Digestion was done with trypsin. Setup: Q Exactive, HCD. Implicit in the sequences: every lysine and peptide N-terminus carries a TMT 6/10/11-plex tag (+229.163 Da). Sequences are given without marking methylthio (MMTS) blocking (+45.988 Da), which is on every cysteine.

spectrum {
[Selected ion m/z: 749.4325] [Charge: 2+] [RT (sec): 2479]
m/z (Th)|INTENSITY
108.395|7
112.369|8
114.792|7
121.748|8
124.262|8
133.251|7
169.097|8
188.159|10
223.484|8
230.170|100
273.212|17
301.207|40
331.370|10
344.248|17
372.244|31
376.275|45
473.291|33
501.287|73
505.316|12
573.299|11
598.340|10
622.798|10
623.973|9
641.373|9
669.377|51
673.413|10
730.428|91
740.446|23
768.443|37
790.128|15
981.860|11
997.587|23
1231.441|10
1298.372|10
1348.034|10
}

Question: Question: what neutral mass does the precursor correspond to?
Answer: That works out to 1496.850 Da: (m/z − 1.00728) × 2.

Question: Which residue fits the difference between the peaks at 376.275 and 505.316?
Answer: Taking the difference yields 129.041, in agreement with glutamate (E), residue mass 129.043.

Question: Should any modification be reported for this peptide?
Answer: No, none to report.

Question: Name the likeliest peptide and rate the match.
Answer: AAEPAVPQEK [90%]

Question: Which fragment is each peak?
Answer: 230.170 (tag ion), 730.428 (y4), 501.287 (b3), 669.377 (b5), 376.275 (y1), 301.207 (b1), 768.443 (b6), 473.291 (a3), 372.244 (b2), 740.446 (a6), 997.587 (y7), 344.248 (a2), 273.212 (a1), 505.316 (y2), 598.340 (b4), 169.097 (int(PA))

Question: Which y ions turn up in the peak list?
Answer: y1, y2, y4 and y7.

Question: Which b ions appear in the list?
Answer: b1, b2, b3, b4, b5 and b6.